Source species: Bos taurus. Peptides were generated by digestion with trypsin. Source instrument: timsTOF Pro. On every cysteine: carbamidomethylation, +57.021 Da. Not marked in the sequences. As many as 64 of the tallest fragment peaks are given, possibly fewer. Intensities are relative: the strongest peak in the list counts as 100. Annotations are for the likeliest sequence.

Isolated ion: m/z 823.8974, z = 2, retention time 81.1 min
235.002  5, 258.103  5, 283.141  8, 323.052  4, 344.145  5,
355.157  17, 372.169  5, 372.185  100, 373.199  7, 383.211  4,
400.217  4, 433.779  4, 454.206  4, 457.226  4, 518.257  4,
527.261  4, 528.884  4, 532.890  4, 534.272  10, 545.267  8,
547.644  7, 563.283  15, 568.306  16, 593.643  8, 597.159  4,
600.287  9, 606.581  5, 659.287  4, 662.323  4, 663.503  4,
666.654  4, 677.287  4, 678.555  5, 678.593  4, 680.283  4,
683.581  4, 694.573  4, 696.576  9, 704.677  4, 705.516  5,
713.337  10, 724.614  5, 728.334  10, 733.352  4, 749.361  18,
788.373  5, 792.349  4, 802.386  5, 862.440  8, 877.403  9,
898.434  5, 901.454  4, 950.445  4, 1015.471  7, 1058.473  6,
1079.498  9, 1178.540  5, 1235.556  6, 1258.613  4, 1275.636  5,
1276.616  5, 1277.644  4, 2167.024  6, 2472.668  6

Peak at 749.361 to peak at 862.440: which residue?
Between the peaks lies a gap of 113.079, matching leucine or isoleucine (L/I), for which the residue mass is 113.084.

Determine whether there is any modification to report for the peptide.
The answer is no.

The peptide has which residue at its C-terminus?
A, that is, alanine.

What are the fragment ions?
372.185 y4+
568.306 y6+ +PV
728.334 y7+ +C
898.434 y9+ +LG
400.217 b4+
563.283 b5+ +Y
749.361 b6+ +W
862.440 b7+ +L
1079.498 b9+ +GC
1275.636 b11+ +PV
258.103 y3-NH3+
355.157 y4-NH3+
545.267 b5-H2O+
901.454 b8-H2O+
454.206 internal CPVP

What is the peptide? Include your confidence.
SIAQYWLGCPVPGQA, 0.99

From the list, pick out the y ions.
y4, y6, y7 and y9.

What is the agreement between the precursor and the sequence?
-7.3 ppm, based on a calculated m/z of 823.9034.

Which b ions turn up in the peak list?
b4, b5, b6, b7, b9 and b11.